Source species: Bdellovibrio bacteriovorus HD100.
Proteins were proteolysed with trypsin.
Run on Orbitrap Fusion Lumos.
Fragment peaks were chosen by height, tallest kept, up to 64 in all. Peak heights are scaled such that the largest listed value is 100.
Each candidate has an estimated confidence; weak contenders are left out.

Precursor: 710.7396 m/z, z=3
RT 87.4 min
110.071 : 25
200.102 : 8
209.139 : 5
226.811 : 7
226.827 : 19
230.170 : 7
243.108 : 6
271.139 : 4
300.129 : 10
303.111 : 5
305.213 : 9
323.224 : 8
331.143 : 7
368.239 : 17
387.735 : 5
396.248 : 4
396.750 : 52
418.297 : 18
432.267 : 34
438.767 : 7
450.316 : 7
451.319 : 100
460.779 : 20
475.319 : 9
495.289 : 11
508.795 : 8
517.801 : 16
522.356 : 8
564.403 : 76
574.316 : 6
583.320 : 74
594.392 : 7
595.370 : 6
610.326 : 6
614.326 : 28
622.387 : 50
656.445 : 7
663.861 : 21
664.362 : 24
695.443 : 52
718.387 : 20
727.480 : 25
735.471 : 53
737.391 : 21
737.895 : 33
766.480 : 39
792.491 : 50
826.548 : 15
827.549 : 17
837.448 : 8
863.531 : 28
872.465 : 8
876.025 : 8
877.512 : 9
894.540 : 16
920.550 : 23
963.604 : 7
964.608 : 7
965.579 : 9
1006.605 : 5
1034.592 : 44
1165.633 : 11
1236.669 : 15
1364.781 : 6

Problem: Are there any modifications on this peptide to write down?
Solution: Yes, a TMTpro tag on the N-terminus and a TMTpro tag on K15.

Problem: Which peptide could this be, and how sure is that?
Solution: {"[TMTpro]-IGFLGAGNMAQAMIK[TMTpro]": "99%"}

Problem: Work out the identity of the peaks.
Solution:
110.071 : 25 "?"
200.102 : 8 "AQ internal"
209.139 : 5 "?"
226.811 : 7 "?"
226.827 : 19 "?"
230.170 : 7 "?"
243.108 : 6 "AGN internal"
271.139 : 4 "AQA internal"
300.129 : 10 "GAGN internal"
303.111 : 5 "GNM internal"
305.213 : 9 "cleaved tag"
323.224 : 8 "?"
331.143 : 7 "MAQ internal"
368.239 : 17 "?"
387.735 : 5 "?"
396.248 : 4 "?"
396.750 : 52 "?"
418.297 : 18 "b(1)"
432.267 : 34 "?"
438.767 : 7 "?"
450.316 : 7 "?"
451.319 : 100 "y(1)"
460.779 : 20 "?"
475.319 : 9 "b(2)"
495.289 : 11 "?"
508.795 : 8 "?"
517.801 : 16 "?"
522.356 : 8 "?"
564.403 : 76 "y(2)"
574.316 : 6 "?"
583.320 : 74 "?"
594.392 : 7 "a(3)"
595.370 : 6 "?"
610.326 : 6 "?"
614.326 : 28 "?"
622.387 : 50 "b(3)"
656.445 : 7 "?"
663.861 : 21 "?"
664.362 : 24 "?"
695.443 : 52 "y(3)"
718.387 : 20 "?"
727.480 : 25 "?"
735.471 : 53 "b(4)"
737.391 : 21 "?"
737.895 : 33 "?"
766.480 : 39 "y(4)"
792.491 : 50 "b(5)"
826.548 : 15 "?"
827.549 : 17 "?"
837.448 : 8 "?"
863.531 : 28 "b(6)"
872.465 : 8 "?"
876.025 : 8 "?"
877.512 : 9 "y(5)-NH3"
894.540 : 16 "y(5)"
920.550 : 23 "b(7)"
963.604 : 7 "?"
964.608 : 7 "?"
965.579 : 9 "y(6)"
1006.605 : 5 "?"
1034.592 : 44 "b(8)"
1165.633 : 11 "b(9)"
1236.669 : 15 "b(10)"
1364.781 : 6 "?"

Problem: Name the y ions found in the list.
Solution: y1, y2, y3, y4, y5 and y6.

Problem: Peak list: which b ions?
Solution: b1, b2, b3, b4, b5, b6, b7, b8, b9 and b10.

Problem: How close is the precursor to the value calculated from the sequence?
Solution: The error is -0.8 ppm, given a calculated m/z of 710.7402.